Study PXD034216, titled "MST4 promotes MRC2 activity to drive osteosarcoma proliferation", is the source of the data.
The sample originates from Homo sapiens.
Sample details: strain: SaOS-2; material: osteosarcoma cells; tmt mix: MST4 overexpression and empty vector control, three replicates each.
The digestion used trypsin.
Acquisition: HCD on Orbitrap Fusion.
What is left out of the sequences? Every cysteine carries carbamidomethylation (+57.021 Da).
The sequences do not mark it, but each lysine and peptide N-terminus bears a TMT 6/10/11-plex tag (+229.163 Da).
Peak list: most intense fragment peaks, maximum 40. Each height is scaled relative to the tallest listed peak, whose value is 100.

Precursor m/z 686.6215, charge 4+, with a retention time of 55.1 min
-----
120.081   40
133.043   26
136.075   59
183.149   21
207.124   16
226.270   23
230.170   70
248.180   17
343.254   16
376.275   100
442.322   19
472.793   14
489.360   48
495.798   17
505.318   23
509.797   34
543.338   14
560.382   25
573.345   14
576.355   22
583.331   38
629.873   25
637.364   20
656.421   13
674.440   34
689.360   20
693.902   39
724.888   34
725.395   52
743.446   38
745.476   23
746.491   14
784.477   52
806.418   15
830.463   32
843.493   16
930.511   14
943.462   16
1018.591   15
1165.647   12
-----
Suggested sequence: AIELQPHFPDAYCNLANALK
How sure: high, 98%
PTMs: only the fixed ones | Chemical formula: C119[13C]8H197N29[15N]2O34S | Intensity explained: 63% | Protein match: UDP-N-acetylglucosamine--peptide N-acetylglucosaminyltransferase 110 kDa subunit (OGT, O15294) | Taxon: Homo sapiens | Observed mass: 2742.457 Da | Stretches of unproven order: A1-E3, P6-H7, P9-D10, C13-N14, N17-A18
Ion assignments: 120.08 F immonium, 133.04 C(cam) immonium, 136.08 Y immonium, 230.17 intact tag, 376.28 y1, 489.36 y2, 509.80 b7(2+), 543.34 b3, 583.33 b8(2+), 656.42 b4, 674.44 y4, 689.36 b10(2+), 724.89 b11(2+), 725.40 b11(2+)+i, 745.48 y5, 784.48 b5, 806.42 b12(2+), 943.46 b14(2+), 1018.59 b7, 1165.65 b8